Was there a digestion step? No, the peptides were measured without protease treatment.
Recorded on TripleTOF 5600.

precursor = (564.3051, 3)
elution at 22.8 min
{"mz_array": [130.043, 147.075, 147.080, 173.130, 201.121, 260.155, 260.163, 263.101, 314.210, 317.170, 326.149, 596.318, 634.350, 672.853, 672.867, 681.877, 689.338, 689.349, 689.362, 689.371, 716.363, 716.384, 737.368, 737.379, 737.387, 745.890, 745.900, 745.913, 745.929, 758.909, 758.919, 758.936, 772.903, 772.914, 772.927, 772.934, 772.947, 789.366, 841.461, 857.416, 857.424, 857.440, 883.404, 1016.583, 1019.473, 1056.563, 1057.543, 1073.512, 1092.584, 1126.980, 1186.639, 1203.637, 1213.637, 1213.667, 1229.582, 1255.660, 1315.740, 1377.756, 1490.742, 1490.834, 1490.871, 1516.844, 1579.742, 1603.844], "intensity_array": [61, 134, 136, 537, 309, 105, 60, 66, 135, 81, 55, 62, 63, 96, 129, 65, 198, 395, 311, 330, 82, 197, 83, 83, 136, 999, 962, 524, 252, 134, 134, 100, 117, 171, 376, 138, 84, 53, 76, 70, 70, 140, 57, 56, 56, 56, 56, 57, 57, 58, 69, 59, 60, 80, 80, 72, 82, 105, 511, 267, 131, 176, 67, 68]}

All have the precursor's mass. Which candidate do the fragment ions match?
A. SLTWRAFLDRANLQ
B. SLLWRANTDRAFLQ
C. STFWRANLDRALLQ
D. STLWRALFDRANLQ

SLLWRANTDRAFLQ, listed as B. The b and y ions that match come to 9 for A, 13 for B, 5 for C and 7 for D.

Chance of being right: 99%
Peak labels: 147.075 = y1, 260.163 = y2, 596.318 = y10(2+), 689.349 = y11(2+), 745.900 = y12(2+), 1603.844 = y13, 201.121 = b2, 314.210 = b3, 841.461 = b7, 1057.543 = b9, 1213.637 = b10, 716.384 = b12(2+), 772.914 = b13(2+), 737.387 = y12-NH3(2+), 173.130 = a2